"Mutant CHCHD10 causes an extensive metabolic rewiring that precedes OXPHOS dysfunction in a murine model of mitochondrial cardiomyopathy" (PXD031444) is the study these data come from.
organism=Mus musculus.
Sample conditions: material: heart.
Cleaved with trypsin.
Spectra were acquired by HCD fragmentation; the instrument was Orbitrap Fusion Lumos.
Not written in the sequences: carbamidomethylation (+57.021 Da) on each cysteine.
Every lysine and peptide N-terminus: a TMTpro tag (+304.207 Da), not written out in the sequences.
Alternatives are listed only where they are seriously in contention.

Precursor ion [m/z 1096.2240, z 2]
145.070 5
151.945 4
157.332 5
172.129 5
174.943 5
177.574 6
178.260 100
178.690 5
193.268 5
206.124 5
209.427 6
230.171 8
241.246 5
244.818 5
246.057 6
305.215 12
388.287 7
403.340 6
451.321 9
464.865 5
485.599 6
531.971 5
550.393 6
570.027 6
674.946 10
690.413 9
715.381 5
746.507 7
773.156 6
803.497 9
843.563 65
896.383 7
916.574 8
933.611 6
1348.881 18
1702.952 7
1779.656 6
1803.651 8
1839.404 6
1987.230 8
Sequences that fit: {"VAGASLLKPPVVK": "99%"}
Monoisotopic mass: 2190.4285 Da
Mass error: +2.2 ppm
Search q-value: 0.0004
Protein: Myosin-binding protein C, cardiac-type (Mybpc3, O70468)
Location: 176-188
Organism: Mus musculus
Observed mass: 2190.433 Da
Order taken from the database: V1-S5, P10-V11
Annotation: 451.32 (y1), 550.39 (y2), 746.51 (y4), 843.56 (y5), 690.41 (b5), 803.50 (b6), 916.57 (b7), 1348.88 (b8), 674.95 (b8^2), 305.22 (tag ion)